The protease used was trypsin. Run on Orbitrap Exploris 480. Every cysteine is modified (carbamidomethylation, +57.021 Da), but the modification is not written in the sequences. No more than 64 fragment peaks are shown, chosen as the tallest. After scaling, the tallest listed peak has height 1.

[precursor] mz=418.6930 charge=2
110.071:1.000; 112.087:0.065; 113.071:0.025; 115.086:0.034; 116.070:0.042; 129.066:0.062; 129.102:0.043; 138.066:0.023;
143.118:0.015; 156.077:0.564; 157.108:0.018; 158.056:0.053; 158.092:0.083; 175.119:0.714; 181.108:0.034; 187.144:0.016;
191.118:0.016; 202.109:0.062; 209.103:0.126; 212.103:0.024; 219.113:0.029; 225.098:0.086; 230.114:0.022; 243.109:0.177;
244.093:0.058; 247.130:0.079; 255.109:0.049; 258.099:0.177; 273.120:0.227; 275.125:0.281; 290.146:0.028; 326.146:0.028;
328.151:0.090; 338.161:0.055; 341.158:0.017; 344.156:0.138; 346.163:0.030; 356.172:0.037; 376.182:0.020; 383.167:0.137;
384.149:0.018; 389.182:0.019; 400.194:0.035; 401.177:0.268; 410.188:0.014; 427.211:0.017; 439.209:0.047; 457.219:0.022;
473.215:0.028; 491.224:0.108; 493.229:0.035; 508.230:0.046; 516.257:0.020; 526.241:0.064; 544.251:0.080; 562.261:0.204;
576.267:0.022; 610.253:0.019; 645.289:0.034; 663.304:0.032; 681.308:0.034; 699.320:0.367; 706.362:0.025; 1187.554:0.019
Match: HHAFTSH
Confidence: high
PTMs: none
Theoretical neutral mass: 835.3725 Da
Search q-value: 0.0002
Termini: one end was not made by the enzyme
Order not shown by the fragments: none
Identified fragments:
mz,ion
110.071,H immonium
138.066,y1-H2O+
156.077,y1+
181.108,int HA-CO
191.118,int AF-CO
209.103,int HA
219.113,int AF
225.098,y2-H2O+
243.109,y2+
247.130,a2+
275.125,b2+
326.146,y3-H2O+
328.151,b3-H2O+
341.158,b6++
344.156,y3+
346.163,b3+
356.172,int HAF
457.219,int HAFT
473.215,y4-H2O+
491.224,y4+
493.229,b4+
544.251,y5-H2O+
562.261,y5+
576.267,b5-H2O+
663.304,b6-H2O+
681.308,b6+
699.320,y6+